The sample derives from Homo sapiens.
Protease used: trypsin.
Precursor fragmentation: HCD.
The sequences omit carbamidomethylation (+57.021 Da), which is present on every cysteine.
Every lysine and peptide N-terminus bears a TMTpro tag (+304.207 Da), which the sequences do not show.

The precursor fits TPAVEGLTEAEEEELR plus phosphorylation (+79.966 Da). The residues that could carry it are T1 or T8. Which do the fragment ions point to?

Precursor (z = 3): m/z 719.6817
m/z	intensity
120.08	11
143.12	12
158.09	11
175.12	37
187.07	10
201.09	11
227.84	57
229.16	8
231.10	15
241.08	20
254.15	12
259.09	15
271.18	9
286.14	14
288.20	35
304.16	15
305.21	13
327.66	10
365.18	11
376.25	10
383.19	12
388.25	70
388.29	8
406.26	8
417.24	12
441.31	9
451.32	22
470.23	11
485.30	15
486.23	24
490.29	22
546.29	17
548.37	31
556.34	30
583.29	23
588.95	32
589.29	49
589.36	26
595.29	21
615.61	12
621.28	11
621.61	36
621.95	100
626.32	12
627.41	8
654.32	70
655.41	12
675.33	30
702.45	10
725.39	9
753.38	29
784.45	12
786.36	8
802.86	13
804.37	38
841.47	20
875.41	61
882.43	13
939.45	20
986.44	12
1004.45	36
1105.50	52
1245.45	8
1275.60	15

The residue carrying it is T1: T[Phospho]PAVEGLTEAEEEELR. b3 at 654.32, b4 at 753.38 and y9 at 1105.50: consistent with T1, not with T8.

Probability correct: 0.99
Annotation:
158.09  y1-17
175.12  y1
187.07  int(EG)
201.09  int(EA)
231.10  int(TE)
241.08  int(EE-18)
259.09  int(EE)
271.18  y2-17
286.14  int(VEG)
288.20  y2
305.21  tag ion
417.24  y3
485.30  b2-98
486.23  b1
546.29  y4
556.34  b3-98
583.29  b2
626.32  a3
654.32  b3
655.41  b4-98
675.33  y5
725.39  a4
753.38  b4
784.45  b5-98
786.36  y6-18
804.37  y6
841.47  b6-98
875.41  y7
882.43  b5
939.45  b6
986.44  y8-18
1004.45  y8
1105.50  y9
1275.60  y11